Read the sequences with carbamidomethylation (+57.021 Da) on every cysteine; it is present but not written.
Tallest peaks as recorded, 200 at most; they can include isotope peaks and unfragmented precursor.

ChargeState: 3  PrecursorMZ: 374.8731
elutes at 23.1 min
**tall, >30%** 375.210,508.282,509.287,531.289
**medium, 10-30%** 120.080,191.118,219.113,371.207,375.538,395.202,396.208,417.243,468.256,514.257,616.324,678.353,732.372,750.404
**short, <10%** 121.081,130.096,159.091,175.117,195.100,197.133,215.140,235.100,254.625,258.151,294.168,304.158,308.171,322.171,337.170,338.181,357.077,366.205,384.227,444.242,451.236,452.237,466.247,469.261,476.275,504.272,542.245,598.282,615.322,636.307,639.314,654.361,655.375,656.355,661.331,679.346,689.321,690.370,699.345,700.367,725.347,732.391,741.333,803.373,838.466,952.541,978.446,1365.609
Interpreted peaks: 175.12 y(1) +R, 338.18 y(2) +Y, 395.20 y(3) +G, 508.28 y(4) +L, 371.21 b(3) +KNQ, 468.26 b(4) +P, 615.32 b(5) +F, 308.17 b(5)++, 451.24 b(4)-NH3, 120.08 imm(F), 396.21 y(3) 13C, 469.26 b(4) 13C
Best hit: KNQPFLGYR
Estimated probability: 98%
Molecular formula: C52H79N15O13; Precursor error: -0.6 ppm; Share of listed intensity explained: 25%; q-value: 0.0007; Observed mass: 1121.597 Da; Residues the ladder does not order: K1-Q3

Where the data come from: The proteins had been digested by trypsin.